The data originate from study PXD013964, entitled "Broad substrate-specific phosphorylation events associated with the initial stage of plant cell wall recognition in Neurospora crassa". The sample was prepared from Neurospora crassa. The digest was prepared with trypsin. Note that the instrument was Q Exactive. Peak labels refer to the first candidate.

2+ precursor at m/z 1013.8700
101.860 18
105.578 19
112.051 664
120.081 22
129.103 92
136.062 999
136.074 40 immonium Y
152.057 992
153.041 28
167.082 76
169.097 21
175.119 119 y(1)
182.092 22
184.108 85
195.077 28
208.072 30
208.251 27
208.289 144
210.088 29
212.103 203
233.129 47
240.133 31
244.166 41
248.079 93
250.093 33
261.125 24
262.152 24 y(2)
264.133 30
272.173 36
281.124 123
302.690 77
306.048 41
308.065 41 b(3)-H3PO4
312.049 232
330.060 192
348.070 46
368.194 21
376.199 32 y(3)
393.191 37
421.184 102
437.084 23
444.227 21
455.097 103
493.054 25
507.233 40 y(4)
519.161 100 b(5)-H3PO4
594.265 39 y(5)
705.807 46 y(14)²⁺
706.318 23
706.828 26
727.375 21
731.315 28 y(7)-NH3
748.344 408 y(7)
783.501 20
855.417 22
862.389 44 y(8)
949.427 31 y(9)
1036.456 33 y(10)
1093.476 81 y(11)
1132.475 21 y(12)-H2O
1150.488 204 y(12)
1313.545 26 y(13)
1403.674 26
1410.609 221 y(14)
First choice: S(ph)AS(ph)PNPYGGSSNPGSMNSR
Confidence in the match: 99%
Other possibilities: none in contention
Mods: phosphorylation on S1 and phosphorylation on S3 | Theoretical neutral mass: 2025.7289 Da | Precursor mass error: -1.7 ppm | Matched intensity: 24% | Bond coverage: 13 of 18 | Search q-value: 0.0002 | From protein: SH3 domain-containing protein (NCU10905, A7UWG5) | Residues: 889-907 | Taxon: Neurospora crassa | Order taken from the database: S1-N5, P13-G14